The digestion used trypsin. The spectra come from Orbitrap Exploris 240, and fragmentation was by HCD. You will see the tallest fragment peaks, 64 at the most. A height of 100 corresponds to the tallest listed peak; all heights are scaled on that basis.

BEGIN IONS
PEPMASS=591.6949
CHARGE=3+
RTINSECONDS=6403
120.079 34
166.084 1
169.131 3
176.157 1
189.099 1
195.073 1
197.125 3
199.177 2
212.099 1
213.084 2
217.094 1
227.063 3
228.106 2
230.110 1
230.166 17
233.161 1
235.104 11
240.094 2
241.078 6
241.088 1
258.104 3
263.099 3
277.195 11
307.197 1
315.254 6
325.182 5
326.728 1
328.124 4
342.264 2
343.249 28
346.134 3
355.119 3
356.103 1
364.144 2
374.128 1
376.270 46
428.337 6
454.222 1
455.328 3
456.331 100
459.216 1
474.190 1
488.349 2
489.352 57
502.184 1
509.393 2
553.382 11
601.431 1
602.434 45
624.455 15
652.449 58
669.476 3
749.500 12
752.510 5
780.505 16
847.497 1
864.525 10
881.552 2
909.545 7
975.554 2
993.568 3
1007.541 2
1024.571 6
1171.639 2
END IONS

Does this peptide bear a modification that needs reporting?
Modified: yes (a TMT 6/10/11-plex tag on the N-terminus, deamidation on N7 and a TMT 6/10/11-plex tag on K11).

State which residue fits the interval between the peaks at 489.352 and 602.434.
The interval measures 113.082 and matches leucine or isoleucine (L/I), residue mass 113.084.

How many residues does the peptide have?
It has 11 residues.

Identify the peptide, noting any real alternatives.
1. [+229.1629]-LLPVQEN[+0.9840]FLLK[+229.1629], 99%

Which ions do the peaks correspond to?
376.270 → y1
489.352 → y2
602.434 → y3
749.500 → y4
864.525 → y5
993.568 → y6
343.249 → b1
456.331 → b2
553.382 → b3
652.449 → b4
780.505 → b5
909.545 → b6
1024.571 → b7
1171.639 → b8
847.497 → y5-NH3
975.554 → y6-H2O
1007.541 → b7-NH3
315.254 → a1
428.337 → a2
624.455 → a4
752.510 → a5
881.552 → a6
169.131 → int. PV-CO
197.125 → int. PV
230.110 → int. QE-CO
235.104 → int. N[+0.9840]F-CO
240.094 → int. QE-H2O
258.104 → int. QE
263.099 → int. N[+0.9840]F
325.182 → int. PVQ
454.222 → int. PVQE
120.079 → F immonium
230.166 → tag ion

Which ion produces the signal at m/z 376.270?
That's y1 at m/z 376.270, in other words the last residue (K), charge 1+.

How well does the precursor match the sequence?
Computed m/z 591.7024, giving -12.7 ppm error.

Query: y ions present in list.
y1, y2, y3, y4, y5 and y6.